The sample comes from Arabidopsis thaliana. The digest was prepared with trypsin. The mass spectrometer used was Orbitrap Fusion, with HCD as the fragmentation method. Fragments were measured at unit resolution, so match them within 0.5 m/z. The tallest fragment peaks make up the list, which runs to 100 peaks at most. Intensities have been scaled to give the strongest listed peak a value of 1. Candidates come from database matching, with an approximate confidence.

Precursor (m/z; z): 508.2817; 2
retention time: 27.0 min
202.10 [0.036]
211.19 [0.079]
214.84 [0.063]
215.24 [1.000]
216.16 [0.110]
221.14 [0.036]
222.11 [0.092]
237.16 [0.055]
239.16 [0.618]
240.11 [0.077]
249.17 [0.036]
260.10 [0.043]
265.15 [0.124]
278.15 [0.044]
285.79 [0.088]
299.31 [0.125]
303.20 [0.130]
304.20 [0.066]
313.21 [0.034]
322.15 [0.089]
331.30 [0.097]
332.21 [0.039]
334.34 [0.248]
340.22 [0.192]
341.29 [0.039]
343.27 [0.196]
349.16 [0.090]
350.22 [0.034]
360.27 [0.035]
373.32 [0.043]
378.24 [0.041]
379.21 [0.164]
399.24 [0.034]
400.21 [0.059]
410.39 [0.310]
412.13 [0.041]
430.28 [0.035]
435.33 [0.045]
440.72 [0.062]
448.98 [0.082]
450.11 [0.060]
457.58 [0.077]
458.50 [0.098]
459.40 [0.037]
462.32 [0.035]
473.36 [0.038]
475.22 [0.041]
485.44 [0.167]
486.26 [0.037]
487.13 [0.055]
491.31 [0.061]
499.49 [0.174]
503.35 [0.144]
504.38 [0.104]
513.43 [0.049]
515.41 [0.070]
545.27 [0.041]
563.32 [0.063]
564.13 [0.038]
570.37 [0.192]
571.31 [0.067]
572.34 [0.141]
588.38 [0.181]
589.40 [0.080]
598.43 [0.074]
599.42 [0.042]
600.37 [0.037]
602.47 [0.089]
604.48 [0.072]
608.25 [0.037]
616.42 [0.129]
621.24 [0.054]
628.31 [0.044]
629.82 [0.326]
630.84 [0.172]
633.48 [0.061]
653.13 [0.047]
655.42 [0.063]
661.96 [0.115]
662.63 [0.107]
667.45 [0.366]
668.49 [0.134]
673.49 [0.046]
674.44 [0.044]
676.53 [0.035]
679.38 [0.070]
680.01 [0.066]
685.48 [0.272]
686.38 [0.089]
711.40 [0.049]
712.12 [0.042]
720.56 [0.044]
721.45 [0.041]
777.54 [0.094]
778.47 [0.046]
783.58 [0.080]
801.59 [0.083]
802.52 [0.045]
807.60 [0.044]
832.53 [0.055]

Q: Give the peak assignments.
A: 215.24 -> y2 +PV; 343.27 -> y3 +K; 513.43 -> y5 +IG; 676.53 -> y6 +Y; 777.54 -> y7 +T; 239.16 -> b2 +TH; 340.22 -> b3 +T; 503.35 -> b4 +Y; 616.42 -> b5 +I; 673.49 -> b6 +G; 801.59 -> b7 +K; 221.14 -> b2-18; 322.15 -> b3-18; 598.43 -> b5-18; 655.42 -> b6-18; 783.58 -> b7-18; 211.19 -> a2; 588.38 -> a5; 499.49 -> prec-18^2+; 778.47 -> y7 isotope; 802.52 -> b7 isotope

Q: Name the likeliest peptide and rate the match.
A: THTYIGKPV
ID confidence: near certain, 99%

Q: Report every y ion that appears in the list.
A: y2, y3, y5, y6 and y7.

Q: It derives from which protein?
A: Large ribosomal subunit protein bL21c (RPL21, P51412), residues 145 to 153; the same sequence is also encoded elsewhere (other genes: 3).